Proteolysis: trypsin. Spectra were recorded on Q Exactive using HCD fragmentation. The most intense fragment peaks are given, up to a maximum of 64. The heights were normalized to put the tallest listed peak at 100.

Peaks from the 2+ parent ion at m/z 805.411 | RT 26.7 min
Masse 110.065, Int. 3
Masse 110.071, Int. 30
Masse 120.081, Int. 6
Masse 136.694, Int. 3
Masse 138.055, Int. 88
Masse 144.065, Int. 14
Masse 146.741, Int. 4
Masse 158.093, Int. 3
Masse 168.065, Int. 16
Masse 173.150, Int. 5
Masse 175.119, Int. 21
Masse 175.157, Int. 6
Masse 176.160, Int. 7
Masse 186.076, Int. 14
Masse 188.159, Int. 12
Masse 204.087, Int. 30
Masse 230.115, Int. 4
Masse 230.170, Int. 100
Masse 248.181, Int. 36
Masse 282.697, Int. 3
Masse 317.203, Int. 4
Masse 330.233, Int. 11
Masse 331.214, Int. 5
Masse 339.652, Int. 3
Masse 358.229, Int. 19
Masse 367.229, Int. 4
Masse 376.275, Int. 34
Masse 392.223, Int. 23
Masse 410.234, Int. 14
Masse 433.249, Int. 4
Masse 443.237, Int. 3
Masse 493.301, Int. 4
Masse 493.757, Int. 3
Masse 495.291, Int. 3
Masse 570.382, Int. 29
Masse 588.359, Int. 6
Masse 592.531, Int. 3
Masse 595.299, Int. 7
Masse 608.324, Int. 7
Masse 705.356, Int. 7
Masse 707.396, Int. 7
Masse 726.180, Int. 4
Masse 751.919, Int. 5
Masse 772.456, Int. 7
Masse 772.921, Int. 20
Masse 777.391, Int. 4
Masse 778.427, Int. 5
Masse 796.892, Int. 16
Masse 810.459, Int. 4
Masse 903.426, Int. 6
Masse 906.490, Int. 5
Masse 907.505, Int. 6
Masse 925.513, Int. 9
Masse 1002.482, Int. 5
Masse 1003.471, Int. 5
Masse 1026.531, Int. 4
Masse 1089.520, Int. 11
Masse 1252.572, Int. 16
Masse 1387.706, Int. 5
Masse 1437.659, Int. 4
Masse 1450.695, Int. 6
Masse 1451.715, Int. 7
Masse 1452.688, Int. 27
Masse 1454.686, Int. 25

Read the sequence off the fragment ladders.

With m/z 805.411 and charge 2+, the precursor has a neutral mass of 1608.807 Da.

The y series goes from the C-terminus, and its starting value is water plus a proton (19.018):
y1 175.119: +156.101 = R
y(n) 903.426: +728.307 = a gap that this step does not resolve
y(n) 1002.482: +99.056 = V
y(n) 1089.520: +87.038 = S
y(n) 1252.572: +163.052 = Y
From the final y ion to the full peptide (MH+): 357.24 = Q with the terminal +229.16

b series, N-terminal end first, starting from the mass of a proton (1.007):
b1 358.229: +357.222 = Q with the terminal +229.16
b3 608.324: +250.095 = a gap that could be S + Y
b4 707.396: +99.072 = V
b5 778.427: +71.031 = A
b6 925.513: +147.086 = F

Between the cleavages of b 925.513 and y 175.119, by the precursor mass: 510.19 = a gap that this step does not resolve

What the steps support is [+229.1629]-QYSVAF(510.19 Da)R; they leave the rest open.

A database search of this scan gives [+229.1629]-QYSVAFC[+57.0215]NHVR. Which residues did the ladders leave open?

510.19 = C[+57.0215]NHV (calculated 510.201)
Its calculated mass is 1608.803 Da, and the precursor gives 1608.807.

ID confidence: almost certain
Peaks accounted for: {"Imm-H": 110.07, "Imm-F": 120.08, "y1-NH3": 158.09, "y1": 175.12, "tag ion": 230.17, "a1": 330.23, "b1": 358.23, "a2": 493.30, "b3": 608.32, "b4": 707.40, "b5": 778.43, "p-NH3^2+": 796.89, "y7": 903.43, "b6-H2O": 907.51, "b6": 925.51, "y8": 1002.48, "y9": 1089.52, "y10": 1252.57}